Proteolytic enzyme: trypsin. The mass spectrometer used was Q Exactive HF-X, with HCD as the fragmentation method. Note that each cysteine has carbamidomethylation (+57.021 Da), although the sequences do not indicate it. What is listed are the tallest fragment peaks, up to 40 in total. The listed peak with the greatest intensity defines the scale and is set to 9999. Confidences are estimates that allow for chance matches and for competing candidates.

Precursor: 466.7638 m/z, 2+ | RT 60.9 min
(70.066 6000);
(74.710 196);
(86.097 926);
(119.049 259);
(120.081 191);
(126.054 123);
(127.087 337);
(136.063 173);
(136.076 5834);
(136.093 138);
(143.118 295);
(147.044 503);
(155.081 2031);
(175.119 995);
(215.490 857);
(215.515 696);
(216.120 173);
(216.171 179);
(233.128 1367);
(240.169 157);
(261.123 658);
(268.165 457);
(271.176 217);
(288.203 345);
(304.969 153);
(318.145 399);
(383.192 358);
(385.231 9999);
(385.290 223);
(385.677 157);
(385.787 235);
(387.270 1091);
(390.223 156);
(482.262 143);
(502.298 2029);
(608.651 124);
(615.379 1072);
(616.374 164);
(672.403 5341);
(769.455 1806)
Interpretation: YPGLDVLR
Chance of being right: 99%
Modified residues: none | Molecular formula: C43H69N11O12 | Monoisotopic mass: 931.5127 Da | Bonds covered: 7 of 7 | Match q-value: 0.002 | Precursor neutral mass: 931.513 Da | Specificity: one end was not made by the enzyme | Order taken from the database: none
Assigned peaks: 175.12 (y1), 288.20 (y2), 387.27 (y3), 502.30 (y4), 615.38 (y5), 672.40 (y6), 769.46 (y7), 385.23 (y7++), 261.12 (b2), 318.15 (b3), 271.18 (y2-NH3), 233.13 (a2), 127.09 (int. PG-CO), 155.08 (int. PG), 268.17 (int. PGL), 383.19 (int. PGLD), 482.26 (int. PGLDV), 70.07 (Imm-P), 86.10 (Imm-L/I), 136.08 (Imm-Y)